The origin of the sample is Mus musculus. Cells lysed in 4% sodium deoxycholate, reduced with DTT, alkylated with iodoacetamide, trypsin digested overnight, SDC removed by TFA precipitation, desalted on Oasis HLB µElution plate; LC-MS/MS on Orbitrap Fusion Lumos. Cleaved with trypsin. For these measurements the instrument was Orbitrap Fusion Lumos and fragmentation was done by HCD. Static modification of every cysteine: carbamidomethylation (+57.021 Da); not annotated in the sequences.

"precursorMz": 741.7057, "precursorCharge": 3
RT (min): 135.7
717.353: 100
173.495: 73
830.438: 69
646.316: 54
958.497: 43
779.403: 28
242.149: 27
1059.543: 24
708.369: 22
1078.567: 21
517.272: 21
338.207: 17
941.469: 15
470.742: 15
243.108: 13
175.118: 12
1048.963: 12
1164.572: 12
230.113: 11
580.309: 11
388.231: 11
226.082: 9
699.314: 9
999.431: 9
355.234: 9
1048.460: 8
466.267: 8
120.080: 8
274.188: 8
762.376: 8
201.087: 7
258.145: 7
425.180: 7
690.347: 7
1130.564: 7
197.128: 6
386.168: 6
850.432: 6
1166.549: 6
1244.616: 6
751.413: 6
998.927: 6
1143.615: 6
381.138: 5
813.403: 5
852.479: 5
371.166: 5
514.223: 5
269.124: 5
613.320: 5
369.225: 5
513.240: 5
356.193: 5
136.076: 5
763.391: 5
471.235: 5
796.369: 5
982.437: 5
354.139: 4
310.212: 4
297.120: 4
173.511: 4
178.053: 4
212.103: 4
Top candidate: (-17.03)-QILQNQAAENATQLAEENVR
How sure: confident
Elemental formula: C92H151N29O35
Calculated mass: 2222.0927 Da
Matched intensity: 69%
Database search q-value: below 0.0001
From protein: Calcium homeostasis modulator protein 6 (Calhm6, Q8C9E8)
Position in protein: 217-236
Taxon: Mus musculus
Neutral mass: 2222.095 Da
Order not shown by the fragments: Q1-L3, A8-E9, N10-A11
Peak identities: y1 = 175.118 | a2 = 197.128 | internal-AE = 201.087 | internal-TQ-H2O = 212.103 | internal-TQ = 230.113 | internal-LQ = 242.149 | internal-QN = 243.108 | y2 = 274.188 | a3 = 310.212 | b3 = 338.207 | internal-ILQ = 355.234 | internal-LQN = 356.193 | internal-QNQ = 371.166 | internal-AAEN = 386.168 | y3 = 388.231 | b4 = 466.267 | y8-H2O²⁺ = 470.742 | y8-NH3²⁺ = 471.235 | y4 = 517.272 | b5 = 580.309 | y5 = 646.316 | b6 = 708.369 | y6 = 717.353 | a7 = 751.413 | b7-NH3 = 762.376 | b7 = 779.403 | y7-NH3 = 813.403 | y7 = 830.438 | y8-NH3 = 941.469 | y8 = 958.497 | y9 = 1059.543 | b11 = 1164.572 | y11 = 1244.616